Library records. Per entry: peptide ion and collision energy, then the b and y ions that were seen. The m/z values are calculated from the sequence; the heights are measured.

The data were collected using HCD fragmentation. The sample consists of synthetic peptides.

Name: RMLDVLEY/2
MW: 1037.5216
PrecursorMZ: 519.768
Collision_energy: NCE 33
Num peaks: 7
182.08 76 y1
311.12 3 y2
401.23 2 b3
516.26 66 b4
615.33 100 b5
728.41 81 b6
857.45 72 b7

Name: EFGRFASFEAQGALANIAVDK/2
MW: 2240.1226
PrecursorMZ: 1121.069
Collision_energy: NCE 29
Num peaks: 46
147.11 31 y1
262.14 72 y2
277.12 3 b2
361.21 58 y3
432.25 100 y4
490.24 12 b4
545.33 29 y5
635.80 7 b11²⁺
637.31 6 b5
659.37 36 y6
664.31 26 b12²⁺
699.83 40 b13²⁺
708.35 19 b6
730.41 34 y7
756.37 20 b14²⁺
767.40 2 y15²⁺
791.89 19 b15²⁺
795.38 10 b7
843.49 17 y8
848.91 25 b16²⁺
905.45 49 b17²⁺
914.53 7 y9
940.97 11 b18²⁺
942.45 16 b8
971.55 22 y10
983.01 7 y19²⁺
990.50 6 b19²⁺
1048.02 9 b20²⁺
1056.55 20 y20²⁺
1071.49 35 b9
1099.61 10 y11
1142.53 21 b10
1170.65 15 y12
1270.59 29 b11
1299.69 7 y13
1327.61 11 b12
1398.64 24 b13
1446.76 2 y14
1511.73 21 b14
1533.79 4 y15
1582.76 21 b15
1604.83 3 y16
1696.81 12 b16
1809.89 13 b17
1880.93 10 b18
1980.00 6 b19

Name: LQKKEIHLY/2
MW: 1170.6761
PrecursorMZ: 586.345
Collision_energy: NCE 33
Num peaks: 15
182.08 42 y1
242.15 75 b2
295.17 40 y2
432.22 45 y3
439.27 75 b7²⁺
465.77 19 y7²⁺
495.81 86 b8²⁺
529.80 9 y8²⁺
545.31 10 y4
627.38 14 b5
674.35 18 y5
740.47 10 b6
802.45 63 y6
877.53 51 b7
930.54 100 y7

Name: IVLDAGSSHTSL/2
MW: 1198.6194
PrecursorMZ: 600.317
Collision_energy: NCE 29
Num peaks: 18
132.10 2 y1
213.16 100 b2
219.13 2 y2
326.24 6 b3
380.19 1 y8²⁺
441.27 6 b4
457.24 8 y4
494.24 6 y10²⁺
512.31 2 b5
543.77 1 y11²⁺
544.27 5 y5
631.30 5 y6
688.33 21 y7
759.36 26 y8
874.39 37 y9
987.47 71 y10
1068.53 1 b11
1086.54 8 y11

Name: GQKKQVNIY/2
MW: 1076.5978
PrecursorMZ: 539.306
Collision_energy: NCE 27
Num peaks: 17
182.08 33 y1
186.09 24 b2
295.17 33 y2
314.18 2 b3
335.21 2 b6²⁺
392.23 25 b7²⁺
409.21 5 y3
442.28 5 b4
446.77 9 y7²⁺
448.77 100 b8²⁺
508.28 4 y4
510.80 2 y8²⁺
570.34 9 b5
669.40 29 b6
764.43 15 y6
783.45 44 b7
892.53 21 y7

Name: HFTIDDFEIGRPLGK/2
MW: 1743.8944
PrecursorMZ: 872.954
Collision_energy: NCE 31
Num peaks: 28
147.11 2 y1
204.13 3 y2
285.13 100 b2
386.18 13 b3
414.27 10 y4
499.27 4 b4
570.37 2 y5
614.29 9 b5
627.39 16 y6
666.32 2 b11²⁺
680.37 2 y12²⁺
729.32 9 b6
730.89 4 y13²⁺
740.48 12 y7
771.39 2 b13²⁺
799.90 4 b14²⁺
804.43 12 y14²⁺
869.52 8 y8
876.39 3 b7
1005.43 6 b8
1016.59 28 y9
1118.52 7 b9
1131.62 23 y10
1246.64 28 y11
1331.64 4 b11
1359.73 25 y12
1460.77 86 y13
1607.84 26 y14

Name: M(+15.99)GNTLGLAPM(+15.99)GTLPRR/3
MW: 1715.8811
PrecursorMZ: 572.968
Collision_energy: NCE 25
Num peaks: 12
205.06 14 b2
319.11 9 b3
420.15 9 b4
472.26 10 y8²⁺
507.78 14 y9²⁺
533.24 4 b5
564.32 11 y10²⁺
592.83 100 y11²⁺
649.37 38 y12²⁺
699.90 29 y13²⁺
756.92 14 y14²⁺
785.43 12 y15²⁺